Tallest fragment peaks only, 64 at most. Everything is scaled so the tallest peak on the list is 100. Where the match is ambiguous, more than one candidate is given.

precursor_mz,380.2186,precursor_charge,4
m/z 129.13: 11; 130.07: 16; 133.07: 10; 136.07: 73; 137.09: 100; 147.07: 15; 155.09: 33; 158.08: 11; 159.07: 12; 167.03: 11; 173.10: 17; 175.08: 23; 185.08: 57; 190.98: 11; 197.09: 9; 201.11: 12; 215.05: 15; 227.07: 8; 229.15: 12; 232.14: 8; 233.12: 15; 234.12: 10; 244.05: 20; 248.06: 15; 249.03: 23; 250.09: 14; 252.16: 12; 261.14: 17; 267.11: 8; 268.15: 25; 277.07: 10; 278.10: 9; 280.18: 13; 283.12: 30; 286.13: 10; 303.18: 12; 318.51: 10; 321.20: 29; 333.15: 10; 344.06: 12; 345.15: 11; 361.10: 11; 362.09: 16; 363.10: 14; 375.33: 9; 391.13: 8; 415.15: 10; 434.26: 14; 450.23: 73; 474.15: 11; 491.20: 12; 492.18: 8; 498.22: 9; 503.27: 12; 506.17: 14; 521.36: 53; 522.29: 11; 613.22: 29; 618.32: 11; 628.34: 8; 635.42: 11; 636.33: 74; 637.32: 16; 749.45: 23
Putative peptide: FEK[Label:13C(6)15N(2)]DQIIDSLK[Label:13C(6)15N(2)]R[Label:13C(6)15N(4)], 0.99
Mods: a heavy SILAC label on K3, a heavy SILAC label on K11 and a heavy SILAC label on R12; Formula: C48[13C]18H110N10[15N]8O21; Monoisotopic mass: 1516.8460 Da; Share of listed intensity explained: 28%; From protein: SCY1-like protein 2 (SCYL2, Q6P3W7); Protein positions: 77-88
What each peak is: 185.08 = y1, 277.07 = b2, 303.18 = y2-H2O, 321.20 = y2, 375.33 = y6++, 434.26 = y3, 503.27 = y4-H2O, 521.36 = y4, 522.29 = y4 isotope, 618.32 = y5-H2O, 628.34 = a5, 636.33 = y5, 637.32 = y5 isotope, 749.45 = y6

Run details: This sample is of Homo sapiens origin. Instrument of acquisition: Orbitrap Fusion. MS2 resolution: low (0.5 m/z tolerance).